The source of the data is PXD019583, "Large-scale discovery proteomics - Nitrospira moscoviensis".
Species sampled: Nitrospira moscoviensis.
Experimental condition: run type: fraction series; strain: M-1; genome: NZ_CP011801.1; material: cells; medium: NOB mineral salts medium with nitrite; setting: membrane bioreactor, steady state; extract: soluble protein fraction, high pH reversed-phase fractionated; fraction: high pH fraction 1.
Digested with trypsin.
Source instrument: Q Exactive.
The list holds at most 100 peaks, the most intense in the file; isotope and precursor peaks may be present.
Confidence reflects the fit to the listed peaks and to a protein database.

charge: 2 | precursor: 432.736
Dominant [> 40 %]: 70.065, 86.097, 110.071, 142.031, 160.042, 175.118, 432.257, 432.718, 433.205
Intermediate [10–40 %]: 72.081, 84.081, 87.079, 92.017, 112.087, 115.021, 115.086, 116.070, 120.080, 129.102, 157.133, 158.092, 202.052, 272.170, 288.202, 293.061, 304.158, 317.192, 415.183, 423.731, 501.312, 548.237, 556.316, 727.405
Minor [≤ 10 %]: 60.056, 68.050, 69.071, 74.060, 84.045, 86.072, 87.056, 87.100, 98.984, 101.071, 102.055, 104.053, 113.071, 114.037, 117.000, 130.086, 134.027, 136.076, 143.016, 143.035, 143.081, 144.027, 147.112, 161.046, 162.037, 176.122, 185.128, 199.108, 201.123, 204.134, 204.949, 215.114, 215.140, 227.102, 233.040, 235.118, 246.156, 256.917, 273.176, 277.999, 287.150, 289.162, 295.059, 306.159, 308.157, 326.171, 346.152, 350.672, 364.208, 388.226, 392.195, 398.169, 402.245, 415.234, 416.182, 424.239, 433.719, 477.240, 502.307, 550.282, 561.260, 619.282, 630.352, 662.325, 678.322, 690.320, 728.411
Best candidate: HPEVVQR
Match confidence: 0.95
Calculated mass: 863.4613 Da | Share of listed intensity explained: 28% | Cleavages seen: 5 of 6 | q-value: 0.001 | Taxon: Nitrospira moscoviensis | Order taken from the database: V5-Q6
Fragment matches: 70.065 (Imm-P) | 72.081 (Imm-V) | 84.045 (Imm-E-H2O) | 101.071 (Imm-Q) | 102.055 (Imm-E) | 110.071 (Imm-H) | 112.087 (Imm-R-NH3) | 158.092 (y1-NH3) | 175.118 (y1) | 176.122 (y1+i) | 235.118 (b2) | 308.157 (internal PEV-H2O) | 326.171 (internal PEV) | 346.152 (b3-H2O) | 364.208 (y6²⁺) | 402.245 (y3) | 423.731 (precursor-H2O²⁺) | 501.312 (y4) | 630.352 (y5) | 727.405 (y6) | 728.411 (y6+i)
Probable co-eluting peptide: FREDAAR (2+), giving 246.156 (y2) | 317.192 (y3) | 561.260 (y5) | 619.282 (b5) | 690.320 (b6)